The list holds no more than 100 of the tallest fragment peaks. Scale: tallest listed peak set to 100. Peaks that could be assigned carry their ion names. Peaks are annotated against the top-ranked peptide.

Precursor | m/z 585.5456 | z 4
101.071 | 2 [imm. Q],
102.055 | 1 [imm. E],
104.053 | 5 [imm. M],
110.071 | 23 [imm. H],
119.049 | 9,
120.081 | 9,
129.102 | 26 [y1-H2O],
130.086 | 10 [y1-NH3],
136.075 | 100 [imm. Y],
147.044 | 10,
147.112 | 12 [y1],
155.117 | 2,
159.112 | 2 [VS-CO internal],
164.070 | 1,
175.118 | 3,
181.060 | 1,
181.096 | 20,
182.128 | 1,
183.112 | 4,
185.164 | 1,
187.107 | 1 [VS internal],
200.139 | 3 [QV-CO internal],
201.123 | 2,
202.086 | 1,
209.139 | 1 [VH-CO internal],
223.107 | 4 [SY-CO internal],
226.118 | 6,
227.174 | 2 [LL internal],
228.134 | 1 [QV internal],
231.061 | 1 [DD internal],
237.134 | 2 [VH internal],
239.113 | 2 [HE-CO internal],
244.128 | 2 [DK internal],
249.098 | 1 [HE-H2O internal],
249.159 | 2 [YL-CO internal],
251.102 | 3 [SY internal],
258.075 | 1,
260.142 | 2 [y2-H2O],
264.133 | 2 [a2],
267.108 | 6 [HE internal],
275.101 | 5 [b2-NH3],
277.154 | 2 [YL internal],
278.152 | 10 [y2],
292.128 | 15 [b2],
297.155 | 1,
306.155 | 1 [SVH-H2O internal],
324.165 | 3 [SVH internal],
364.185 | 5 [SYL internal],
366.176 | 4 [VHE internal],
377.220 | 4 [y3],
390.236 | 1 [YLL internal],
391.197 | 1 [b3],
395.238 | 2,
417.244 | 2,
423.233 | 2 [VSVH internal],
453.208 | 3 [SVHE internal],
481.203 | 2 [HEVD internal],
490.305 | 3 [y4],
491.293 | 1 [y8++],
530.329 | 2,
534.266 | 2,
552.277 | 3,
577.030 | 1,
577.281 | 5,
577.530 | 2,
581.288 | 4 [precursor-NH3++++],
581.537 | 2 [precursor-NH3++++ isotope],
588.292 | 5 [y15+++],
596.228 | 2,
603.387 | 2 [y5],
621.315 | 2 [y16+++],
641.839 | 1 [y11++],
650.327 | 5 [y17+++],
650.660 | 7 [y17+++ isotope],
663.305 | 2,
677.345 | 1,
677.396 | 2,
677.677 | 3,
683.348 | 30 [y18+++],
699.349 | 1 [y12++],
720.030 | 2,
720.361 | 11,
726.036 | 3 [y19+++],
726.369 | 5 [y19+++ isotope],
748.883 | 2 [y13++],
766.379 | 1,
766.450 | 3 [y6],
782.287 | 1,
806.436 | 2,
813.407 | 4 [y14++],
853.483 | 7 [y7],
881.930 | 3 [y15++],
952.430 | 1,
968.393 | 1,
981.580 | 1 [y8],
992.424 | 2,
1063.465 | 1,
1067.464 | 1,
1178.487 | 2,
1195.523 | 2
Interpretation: YQVSVHEVDDADKSYLLVMK [99%]
PTMs: none
Elemental formula: C104H163N25O34S
Calculated mass: 2338.1515 Da
Error: +0.8 ppm
Explained intensity: 74%
Cleavages seen: 17 of 19
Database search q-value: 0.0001
From protein: Sodium/potassium-transporting ATPase subunit alpha (bma-eat-6, A0A0K0J331)
Location: 478-497

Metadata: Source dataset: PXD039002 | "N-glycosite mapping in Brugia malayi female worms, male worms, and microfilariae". The sample under study is from Brugia malayi. Digestion was done with trypsin. The instrument used was Q Exactive.